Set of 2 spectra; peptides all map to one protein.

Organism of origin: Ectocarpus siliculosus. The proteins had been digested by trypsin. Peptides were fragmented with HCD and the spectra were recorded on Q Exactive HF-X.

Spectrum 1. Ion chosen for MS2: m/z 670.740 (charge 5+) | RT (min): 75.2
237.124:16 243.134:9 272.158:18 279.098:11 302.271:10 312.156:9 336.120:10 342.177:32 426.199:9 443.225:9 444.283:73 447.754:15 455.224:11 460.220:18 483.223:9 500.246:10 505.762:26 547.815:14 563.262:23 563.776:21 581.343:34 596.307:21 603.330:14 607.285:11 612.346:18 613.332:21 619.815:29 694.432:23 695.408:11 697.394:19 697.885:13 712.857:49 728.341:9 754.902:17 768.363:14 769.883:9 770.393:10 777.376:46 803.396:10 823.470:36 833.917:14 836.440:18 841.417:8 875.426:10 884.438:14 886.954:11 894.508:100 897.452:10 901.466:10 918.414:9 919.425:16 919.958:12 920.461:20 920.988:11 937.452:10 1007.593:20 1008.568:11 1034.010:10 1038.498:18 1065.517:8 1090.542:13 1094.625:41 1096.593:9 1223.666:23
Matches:
1) NNITGLVDYM[+15.9949]KNPTTYDGLESIAEIHPSIK (prob. 0.99)
Annotated peaks: y8 (894.508), y4 (444.283), y10 (1094.625), y7 (823.470), y5 (581.343), b3 (342.177), y6 (694.432), y11 (1223.666), b6 (613.332), b6-NH3 (596.307), y9 (1007.593), y13²⁺ (697.394), y15²⁺ (836.440), y14²⁺ (754.902), y8²⁺ (447.754), y11-H2O²⁺ (603.330), y10²⁺ (547.815), y16²⁺ (886.954), internal DY (279.098), b5 (500.246), internal YDG (336.120), b4 (443.225), b5-NH3 (483.223), b4-NH3 (426.199), internal LE (243.134)

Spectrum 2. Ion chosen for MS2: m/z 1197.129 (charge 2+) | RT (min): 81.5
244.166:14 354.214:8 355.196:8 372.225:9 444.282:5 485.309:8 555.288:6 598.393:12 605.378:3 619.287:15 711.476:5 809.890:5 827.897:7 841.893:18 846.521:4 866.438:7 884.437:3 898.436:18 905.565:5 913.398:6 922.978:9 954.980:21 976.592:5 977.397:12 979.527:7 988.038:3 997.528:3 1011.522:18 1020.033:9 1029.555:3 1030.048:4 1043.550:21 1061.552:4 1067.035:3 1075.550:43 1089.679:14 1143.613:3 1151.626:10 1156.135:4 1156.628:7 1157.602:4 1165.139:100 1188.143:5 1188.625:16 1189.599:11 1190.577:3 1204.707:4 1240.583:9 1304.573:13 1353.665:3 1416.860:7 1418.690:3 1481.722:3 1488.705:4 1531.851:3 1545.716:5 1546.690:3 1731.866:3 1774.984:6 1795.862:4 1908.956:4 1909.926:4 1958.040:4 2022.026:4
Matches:
1) M[+15.9949]RSLDENDLVDIAGHILLQPK (prob. 0.99)
Annotated peaks: b19²⁺ (1075.550), b17²⁺ (954.980), b18²⁺ (1011.522), b15²⁺ (841.893), b16²⁺ (898.436), p-NH3²⁺ (1188.625), b5 (619.287), y2 (244.166), y10 (1089.679), b11 (1304.573), b8 (977.397), y5 (598.393), y3 (372.225), b11-CH4SO (1240.583), y4 (485.309), y3-NH3 (355.196), y3-H2O (354.214), y13 (1416.860), b8-CH4SO (913.398), y16 (1774.984), b5-CH4SO (555.288), y6 (711.476), b14 (1545.716), y8 (905.565), y9 (976.592), b18 (2022.026), b16 (1795.862), b18-CH4SO (1958.040), b13 (1488.705), b17 (1908.956), y11 (1204.707), b12-CH4SO (1353.665), b19-NH3²⁺ (1067.035), b14-CH4SO (1481.722), b16-CH4SO (1731.866)

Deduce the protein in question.
Photosystem II extrinsic protein V (psbV, D1J771).

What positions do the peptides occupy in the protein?
NNITGLVDYMKNPTTYDGLESIAEIHPSIK (91-120), MRSLDENDLVDIAGHILLQPK (128-148).

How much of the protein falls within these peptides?
51 out of 161 residues (32%).